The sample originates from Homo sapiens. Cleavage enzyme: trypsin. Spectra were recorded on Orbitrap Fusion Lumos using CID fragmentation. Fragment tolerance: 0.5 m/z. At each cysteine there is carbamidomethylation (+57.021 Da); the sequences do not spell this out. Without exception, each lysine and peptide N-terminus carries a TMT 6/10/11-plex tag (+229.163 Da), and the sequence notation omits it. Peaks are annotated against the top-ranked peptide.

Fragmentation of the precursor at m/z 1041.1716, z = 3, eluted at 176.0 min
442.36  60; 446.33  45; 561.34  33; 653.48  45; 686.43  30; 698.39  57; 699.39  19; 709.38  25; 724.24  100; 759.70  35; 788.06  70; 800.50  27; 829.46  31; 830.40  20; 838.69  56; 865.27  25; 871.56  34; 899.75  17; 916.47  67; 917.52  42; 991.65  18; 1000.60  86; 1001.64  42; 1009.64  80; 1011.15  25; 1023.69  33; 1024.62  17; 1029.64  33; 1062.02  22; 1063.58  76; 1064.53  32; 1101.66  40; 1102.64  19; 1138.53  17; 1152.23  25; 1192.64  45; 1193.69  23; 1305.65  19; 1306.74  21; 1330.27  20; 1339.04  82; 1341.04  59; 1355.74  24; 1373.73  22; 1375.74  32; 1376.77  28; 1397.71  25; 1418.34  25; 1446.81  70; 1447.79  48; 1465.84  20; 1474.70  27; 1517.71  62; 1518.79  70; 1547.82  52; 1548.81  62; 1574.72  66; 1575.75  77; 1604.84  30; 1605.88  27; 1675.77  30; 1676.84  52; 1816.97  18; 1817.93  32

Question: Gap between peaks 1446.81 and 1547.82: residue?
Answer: A gap of 101.01 fits threonine (T), residue mass 101.05.

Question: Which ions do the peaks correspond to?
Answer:
| m/z | ion |
|---|---|
| 446.33 | y4 |
| 561.34 | y5 |
| 698.39 | y6 |
| 829.46 | y7 |
| 916.47 | y8 |
| 1063.58 | y9 |
| 1192.64 | y10 |
| 1305.65 | y11 |
| 653.48 | y11++ |
| 1517.71 | y13 |
| 759.70 | y13++ |
| 1574.72 | y14 |
| 788.06 | y14++ |
| 1675.77 | y15 |
| 838.69 | y15++ |
| 1011.15 | y18++ |
| 1341.04 | y24++ |
| 442.36 | b2 |
| 686.43 | b4 |
| 800.50 | b5 |
| 871.56 | b6 |
| 1000.60 | b7 |
| 1101.66 | b8 |
| 1375.74 | b10 |
| 1446.81 | b11 |
| 1547.82 | b12 |
| 1604.84 | b13 |
| 1816.97 | b15 |
| 1339.04 | b22++ |
| 699.39 | y6 iso1 |
| 830.40 | y7 iso1 |
| 917.52 | y8 iso1 |
| 1001.64 | b7 iso1 |
| 1064.53 | y9 iso1 |
| 1102.64 | b8 iso1 |
| 1193.69 | y10 iso1 |
| 1376.77 | b10 iso1 |
| 1447.79 | b11 iso1 |
| 1518.79 | y13 iso1 |
| 1548.81 | b12 iso1 |
| 1575.75 | y14 iso1 |
| 1605.88 | b13 iso1 |

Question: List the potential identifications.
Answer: VLPFNAETCNATGPDLEFSMHDGTIR
Probability: 0.99
Other contenders: none in contention

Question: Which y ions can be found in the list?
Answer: y4, y5, y6, y7, y8, y9, y10, y11, y13, y14, y15, y18 and y24.

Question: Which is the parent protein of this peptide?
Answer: WD repeat-containing protein 47 (WDR47, O94967), residues 687 to 712.

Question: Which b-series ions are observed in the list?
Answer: b2, b4, b5, b6, b7, b8, b10, b11, b12, b13, b15 and b22.

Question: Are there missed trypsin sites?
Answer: None were missed.